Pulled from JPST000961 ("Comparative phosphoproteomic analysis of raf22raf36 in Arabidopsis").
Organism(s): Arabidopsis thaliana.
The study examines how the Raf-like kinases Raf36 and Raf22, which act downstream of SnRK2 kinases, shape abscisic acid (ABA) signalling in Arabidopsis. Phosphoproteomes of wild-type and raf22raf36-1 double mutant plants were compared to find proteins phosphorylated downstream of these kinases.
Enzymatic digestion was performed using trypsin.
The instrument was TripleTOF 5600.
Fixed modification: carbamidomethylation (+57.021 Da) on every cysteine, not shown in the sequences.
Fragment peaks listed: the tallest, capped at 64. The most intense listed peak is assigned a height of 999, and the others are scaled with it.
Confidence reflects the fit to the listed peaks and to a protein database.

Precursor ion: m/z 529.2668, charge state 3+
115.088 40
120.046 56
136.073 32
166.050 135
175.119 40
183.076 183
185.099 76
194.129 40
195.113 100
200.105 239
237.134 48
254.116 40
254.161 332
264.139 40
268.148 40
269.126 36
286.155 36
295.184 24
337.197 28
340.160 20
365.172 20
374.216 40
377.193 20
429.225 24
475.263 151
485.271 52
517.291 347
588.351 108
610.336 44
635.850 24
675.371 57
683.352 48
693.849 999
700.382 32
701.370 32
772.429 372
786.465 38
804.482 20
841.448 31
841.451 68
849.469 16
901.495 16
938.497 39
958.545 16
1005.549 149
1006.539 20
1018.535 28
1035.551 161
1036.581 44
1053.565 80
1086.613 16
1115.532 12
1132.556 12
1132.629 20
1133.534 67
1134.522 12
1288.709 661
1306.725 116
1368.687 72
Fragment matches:
m/z 175.119: y1 +R
m/z 374.216: y3 +AQ
m/z 475.263: y4 +T
m/z 588.351: y5 +L
m/z 675.371: y6 +S
m/z 772.429: y7 +P
m/z 1133.534: y10 +PPS[+79.9663]
m/z 693.849: y12++ +PR
m/z 200.105: b2 +AQ
m/z 286.155: y2-NH3
m/z 841.451: y8-H3PO4
m/z 938.497: y9-H3PO4
m/z 1035.551: y10-H3PO4
m/z 1115.532: y10-H2O
m/z 1288.709: y12-H3PO4
m/z 1368.687: y12-H2O
m/z 183.076: b2-NH3
m/z 195.113: int. PP
m/z 254.161: int. PR
Potential peptides:
1. AQPRPPS[+79.9663]PSLTAQR [0.99]
Molecular formula: C64H109N22O23P
Mass error: +0.8 ppm
Intensity explained: 66%
Neutral mass: 1584.779 Da